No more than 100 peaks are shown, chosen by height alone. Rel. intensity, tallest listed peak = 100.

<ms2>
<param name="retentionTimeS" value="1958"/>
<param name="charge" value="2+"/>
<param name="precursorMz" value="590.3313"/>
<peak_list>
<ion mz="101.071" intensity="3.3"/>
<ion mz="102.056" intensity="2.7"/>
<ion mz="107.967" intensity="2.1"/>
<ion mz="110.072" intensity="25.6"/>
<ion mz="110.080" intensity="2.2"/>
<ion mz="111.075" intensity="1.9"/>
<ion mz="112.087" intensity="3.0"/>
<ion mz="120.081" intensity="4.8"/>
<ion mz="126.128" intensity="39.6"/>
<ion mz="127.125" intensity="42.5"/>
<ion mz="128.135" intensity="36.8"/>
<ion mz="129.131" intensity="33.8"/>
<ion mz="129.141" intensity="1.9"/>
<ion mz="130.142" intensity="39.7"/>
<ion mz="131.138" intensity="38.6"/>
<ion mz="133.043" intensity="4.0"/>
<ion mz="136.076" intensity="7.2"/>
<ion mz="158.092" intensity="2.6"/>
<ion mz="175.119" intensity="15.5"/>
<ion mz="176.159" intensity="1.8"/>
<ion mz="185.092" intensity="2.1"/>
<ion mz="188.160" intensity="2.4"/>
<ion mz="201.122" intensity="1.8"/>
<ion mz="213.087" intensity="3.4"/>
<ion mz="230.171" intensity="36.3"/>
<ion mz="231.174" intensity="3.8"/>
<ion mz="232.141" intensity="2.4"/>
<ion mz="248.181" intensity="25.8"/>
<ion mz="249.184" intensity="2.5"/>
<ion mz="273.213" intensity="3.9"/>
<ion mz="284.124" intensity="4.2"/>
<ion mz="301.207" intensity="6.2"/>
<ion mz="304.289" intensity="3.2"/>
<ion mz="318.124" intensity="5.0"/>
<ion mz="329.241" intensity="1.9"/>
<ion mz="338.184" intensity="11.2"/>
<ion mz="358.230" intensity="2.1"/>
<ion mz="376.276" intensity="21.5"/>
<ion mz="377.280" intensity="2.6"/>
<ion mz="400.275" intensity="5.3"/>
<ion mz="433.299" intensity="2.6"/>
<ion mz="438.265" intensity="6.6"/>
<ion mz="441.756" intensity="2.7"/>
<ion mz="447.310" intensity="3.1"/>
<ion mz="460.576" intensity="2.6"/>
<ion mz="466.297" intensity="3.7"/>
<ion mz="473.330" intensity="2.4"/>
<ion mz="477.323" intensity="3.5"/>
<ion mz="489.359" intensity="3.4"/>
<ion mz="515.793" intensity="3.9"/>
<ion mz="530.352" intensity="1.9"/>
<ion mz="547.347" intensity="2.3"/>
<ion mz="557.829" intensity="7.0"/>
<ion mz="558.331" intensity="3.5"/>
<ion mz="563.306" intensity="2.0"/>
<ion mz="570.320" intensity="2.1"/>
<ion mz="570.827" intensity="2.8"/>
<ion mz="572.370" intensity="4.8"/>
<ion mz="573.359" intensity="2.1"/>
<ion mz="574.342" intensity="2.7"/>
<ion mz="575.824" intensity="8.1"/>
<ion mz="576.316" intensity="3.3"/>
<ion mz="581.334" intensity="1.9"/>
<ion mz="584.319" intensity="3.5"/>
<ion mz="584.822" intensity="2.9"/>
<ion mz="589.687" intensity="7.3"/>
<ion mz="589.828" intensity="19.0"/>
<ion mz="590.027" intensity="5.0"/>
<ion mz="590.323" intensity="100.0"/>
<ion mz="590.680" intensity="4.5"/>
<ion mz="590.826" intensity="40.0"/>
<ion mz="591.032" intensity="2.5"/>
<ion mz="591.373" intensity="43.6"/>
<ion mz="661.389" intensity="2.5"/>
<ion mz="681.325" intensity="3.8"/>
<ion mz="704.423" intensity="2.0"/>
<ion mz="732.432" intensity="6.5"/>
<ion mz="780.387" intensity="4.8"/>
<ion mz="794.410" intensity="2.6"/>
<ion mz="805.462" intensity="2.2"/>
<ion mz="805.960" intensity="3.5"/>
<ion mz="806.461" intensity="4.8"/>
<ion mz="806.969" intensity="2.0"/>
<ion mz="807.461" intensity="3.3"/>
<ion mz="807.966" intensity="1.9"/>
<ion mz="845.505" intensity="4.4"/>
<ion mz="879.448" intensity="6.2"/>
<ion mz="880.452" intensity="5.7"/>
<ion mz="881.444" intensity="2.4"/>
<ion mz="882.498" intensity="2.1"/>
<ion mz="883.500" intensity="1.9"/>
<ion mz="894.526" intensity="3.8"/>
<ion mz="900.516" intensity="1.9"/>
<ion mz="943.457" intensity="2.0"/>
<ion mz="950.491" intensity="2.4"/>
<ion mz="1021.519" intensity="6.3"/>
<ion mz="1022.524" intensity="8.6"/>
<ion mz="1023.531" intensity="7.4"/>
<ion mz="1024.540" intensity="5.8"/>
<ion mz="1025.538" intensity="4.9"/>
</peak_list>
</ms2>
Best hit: (tmt)-AVFGGAIC(cam)R
Estimated probability: 0.99
Modifications: a TMT 6/10/11-plex tag on the N-terminus and carbamidomethylation on C8 | Elemental formula: C49[13C]4H87N14[15N]O13S | Calculated monoisotopic mass: 1178.6433 Da | Error: +4.0 ppm | Intensity explained: 41% | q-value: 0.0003 | Precursor neutral mass: 1178.648 Da
Assigned peaks:
- 112.087: imm R-NH3
- 120.081: imm F
- 126.128: tag reporter
- 127.125: tag reporter
- 128.135: tag reporter
- 129.131: tag reporter
- 129.141: tag reporter
- 130.142: tag reporter
- 131.138: tag reporter
- 133.043: imm C(cam)
- 158.092: y1-NH3
- 175.119: y1
- 230.171: intact tag
- 231.174: intact tag 13C
- 273.213: a1
- 301.207: b1
- 318.124: y2-NH3
- 400.275: b2
- 547.347: b3
- 581.334: precursor-H2O^2
- 661.389: b5
- 732.432: b6
- 780.387: y7
- 845.505: b7
- 879.448: y8
- 880.452: y8 13C

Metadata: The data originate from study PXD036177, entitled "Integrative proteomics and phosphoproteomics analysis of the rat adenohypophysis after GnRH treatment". Sample: Rattus norvegicus. The sample: material: adenohypophysis; multiplexed conditions: negative control and GnRH (gonadorelin) treated. enzyme=trypsin. Fragment spectra were generated by HCD and measured on Q Exactive HF.